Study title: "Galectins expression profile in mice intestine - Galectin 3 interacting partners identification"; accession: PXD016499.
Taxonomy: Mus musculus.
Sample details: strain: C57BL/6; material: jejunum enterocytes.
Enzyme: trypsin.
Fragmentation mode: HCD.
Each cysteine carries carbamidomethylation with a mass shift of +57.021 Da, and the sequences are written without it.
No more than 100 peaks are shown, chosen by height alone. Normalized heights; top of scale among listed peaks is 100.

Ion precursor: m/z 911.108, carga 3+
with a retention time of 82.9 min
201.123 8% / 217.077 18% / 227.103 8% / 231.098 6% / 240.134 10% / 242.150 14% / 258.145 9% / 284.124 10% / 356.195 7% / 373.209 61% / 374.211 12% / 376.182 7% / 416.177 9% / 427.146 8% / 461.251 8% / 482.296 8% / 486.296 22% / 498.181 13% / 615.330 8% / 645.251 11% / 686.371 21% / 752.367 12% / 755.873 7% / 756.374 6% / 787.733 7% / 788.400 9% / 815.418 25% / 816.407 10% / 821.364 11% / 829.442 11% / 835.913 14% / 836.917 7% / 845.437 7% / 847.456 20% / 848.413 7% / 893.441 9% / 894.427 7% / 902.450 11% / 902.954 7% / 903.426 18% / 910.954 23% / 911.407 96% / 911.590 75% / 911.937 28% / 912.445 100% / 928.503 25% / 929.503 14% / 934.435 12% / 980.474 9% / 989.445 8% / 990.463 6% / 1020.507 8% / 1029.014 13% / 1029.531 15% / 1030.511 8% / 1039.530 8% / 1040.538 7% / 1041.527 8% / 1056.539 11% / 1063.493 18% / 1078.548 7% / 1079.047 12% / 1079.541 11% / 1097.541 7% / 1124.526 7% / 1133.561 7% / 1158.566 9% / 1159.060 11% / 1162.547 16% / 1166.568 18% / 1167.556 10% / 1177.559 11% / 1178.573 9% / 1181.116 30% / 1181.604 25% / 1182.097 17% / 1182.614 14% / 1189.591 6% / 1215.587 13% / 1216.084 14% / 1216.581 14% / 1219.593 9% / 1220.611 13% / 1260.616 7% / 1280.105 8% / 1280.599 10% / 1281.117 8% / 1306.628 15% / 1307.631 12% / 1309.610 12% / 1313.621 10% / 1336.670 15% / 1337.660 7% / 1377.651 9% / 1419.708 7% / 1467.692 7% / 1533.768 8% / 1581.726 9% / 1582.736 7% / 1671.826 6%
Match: ATENCVCILHNLSYQLEAELPEK - almost certain
Mods: only the fixed ones
Formula: C117H187N31O40S2
Matched intensity: 31%
Bond coverage: 16 of 22
Protein match: Plakophilin-2 (Pkp2, Q9CQ73)
Stretches of unproven order: A1-T2, C7-L9, S13-Y14, P21-K23
Matched peaks: 373.209 y3, 486.296 y4, 615.330 y5, 686.371 y6, 815.418 y7, 928.503 y8, 1056.539 y9, 1306.628 y11, 1419.708 y12, 1533.768 y13, 835.913 y14^2, 1029.014 y17^2, 1078.548 y18^2, 1158.566 y19^2, 1215.587 y20^2, 1280.105 y21^2, 416.177 b4, 258.145 y2-H2O, 1039.530 y9-NH3, 1020.507 y17-NH3^2, 284.124 b3-H2O, 1219.593 b21-H2O^2, 374.211 y3 iso1, 929.503 y8 iso1, 1040.538 y9-NH3 iso1, 1079.047 y18^2 iso1, 1079.541 y18^2 iso2, 1159.060 y19^2 iso1, 1216.084 y20^2 iso1, 1216.581 y20^2 iso2, 1280.599 y21^2 iso1, 1307.631 y11 iso1